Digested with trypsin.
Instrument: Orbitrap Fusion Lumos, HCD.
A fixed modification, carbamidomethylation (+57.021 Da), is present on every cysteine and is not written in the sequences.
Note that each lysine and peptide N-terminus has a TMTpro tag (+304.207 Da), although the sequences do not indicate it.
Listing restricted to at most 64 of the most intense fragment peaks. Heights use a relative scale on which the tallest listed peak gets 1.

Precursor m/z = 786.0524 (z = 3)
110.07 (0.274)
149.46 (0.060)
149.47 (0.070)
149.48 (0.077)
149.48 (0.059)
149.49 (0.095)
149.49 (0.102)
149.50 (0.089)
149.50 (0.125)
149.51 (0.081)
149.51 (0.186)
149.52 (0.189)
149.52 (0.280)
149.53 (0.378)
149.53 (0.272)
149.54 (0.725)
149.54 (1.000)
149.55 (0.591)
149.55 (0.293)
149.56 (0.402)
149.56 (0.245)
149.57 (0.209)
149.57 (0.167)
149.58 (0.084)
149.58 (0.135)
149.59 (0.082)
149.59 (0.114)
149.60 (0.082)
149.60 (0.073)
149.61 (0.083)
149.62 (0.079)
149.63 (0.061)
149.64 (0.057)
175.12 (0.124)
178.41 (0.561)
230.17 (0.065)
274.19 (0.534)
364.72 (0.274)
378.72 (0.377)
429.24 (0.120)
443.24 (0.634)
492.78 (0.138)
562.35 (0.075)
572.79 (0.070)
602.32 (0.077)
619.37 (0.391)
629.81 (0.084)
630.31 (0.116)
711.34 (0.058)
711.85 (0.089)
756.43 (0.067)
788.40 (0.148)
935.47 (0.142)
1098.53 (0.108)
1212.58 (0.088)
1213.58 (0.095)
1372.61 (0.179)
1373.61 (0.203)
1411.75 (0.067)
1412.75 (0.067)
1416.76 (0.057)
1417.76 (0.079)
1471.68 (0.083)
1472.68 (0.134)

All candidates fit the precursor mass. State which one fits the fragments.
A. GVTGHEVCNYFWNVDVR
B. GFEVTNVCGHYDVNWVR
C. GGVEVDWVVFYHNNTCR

Best fit: A

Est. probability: 0.99
Peak identities:
| m/z | ion |
|---|---|
| 443.24 | b6^2+ |
| 274.19 | y2 |
| 619.37 | b4 |
| 378.72 | b5^2+ |
| 110.07 | Imm-H |
| 1373.61 | y10 iso1 |
| 1372.61 | y10 |
| 788.40 | y6 |
| 935.47 | y7 |
| 492.78 | b7^2+ |
| 1472.68 | y11 iso1 |
| 175.12 | y1 |
| 630.31 | b9^2+ iso1 |
| 1098.53 | y8 |
| 1213.58 | y9 iso1 |
| 711.85 | b10^2+ iso1 |
| 1212.58 | y9 |
| 629.81 | b9^2+ |
| 1471.68 | y11 |
| 602.32 | y5 |
| 562.35 | b3 |
| 572.79 | b8^2+ |
| 756.43 | b5 |
| 711.34 | b10^2+ |